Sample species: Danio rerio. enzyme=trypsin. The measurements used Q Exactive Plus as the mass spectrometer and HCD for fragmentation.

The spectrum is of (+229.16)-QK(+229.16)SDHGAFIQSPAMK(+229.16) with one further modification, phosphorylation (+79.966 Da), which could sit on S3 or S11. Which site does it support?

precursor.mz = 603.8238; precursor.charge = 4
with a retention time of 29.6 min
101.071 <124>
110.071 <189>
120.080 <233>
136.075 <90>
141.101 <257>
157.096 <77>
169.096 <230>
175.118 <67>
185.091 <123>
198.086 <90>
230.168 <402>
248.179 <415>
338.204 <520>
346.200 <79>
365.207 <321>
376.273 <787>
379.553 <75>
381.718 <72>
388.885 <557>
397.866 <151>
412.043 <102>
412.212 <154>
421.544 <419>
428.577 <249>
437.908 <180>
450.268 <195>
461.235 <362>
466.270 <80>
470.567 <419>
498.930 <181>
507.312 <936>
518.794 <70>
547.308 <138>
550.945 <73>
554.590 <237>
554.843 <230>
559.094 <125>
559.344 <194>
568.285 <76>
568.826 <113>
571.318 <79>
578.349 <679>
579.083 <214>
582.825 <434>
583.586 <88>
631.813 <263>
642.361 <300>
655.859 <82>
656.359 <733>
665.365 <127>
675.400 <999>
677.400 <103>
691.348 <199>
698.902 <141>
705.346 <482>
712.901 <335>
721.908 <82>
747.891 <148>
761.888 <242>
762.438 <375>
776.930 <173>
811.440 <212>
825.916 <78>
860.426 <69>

There is a fit between b7 3+ at 421.544, b8 3+ at 470.567 and b8 2+ at 705.346 and S3, and none between b7 3+ at 421.544, b8 3+ at 470.567 and b8 2+ at 705.346 and S11. Site = S3; peptide = (+229.16)-QK(+229.16)S(+79.97)DHGAFIQSPAMK(+229.16).

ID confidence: 99%
Annotated peaks: 376.273 y1; 507.312 y2; 578.349 y3; 675.400 y4; 338.204 y4 2+; 762.438 y5; 381.718 y5 2+; 397.866 b6 3+; 631.813 b7 2+; 421.544 b7 3+; 705.346 b8 2+; 470.567 b8 3+; 761.888 b9 2+; 825.916 b10 2+; 550.945 b10 3+; 450.268 b4-H3PO4 2+; 518.794 b5-H3PO4 2+; 547.308 b6-H3PO4 2+; 582.825 b7-H3PO4 2+; 656.359 b8-H3PO4 2+; 712.901 b9-H3PO4 2+; 776.930 b10-H3PO4 2+; 860.426 b11-H2O 2+; 141.101 int. PA-CO; 157.096 int. SP-CO; 169.096 int. PA; 185.091 int. SP; 101.071 immonium Q; 110.071 immonium H; 120.080 immonium F; 230.168 intact tag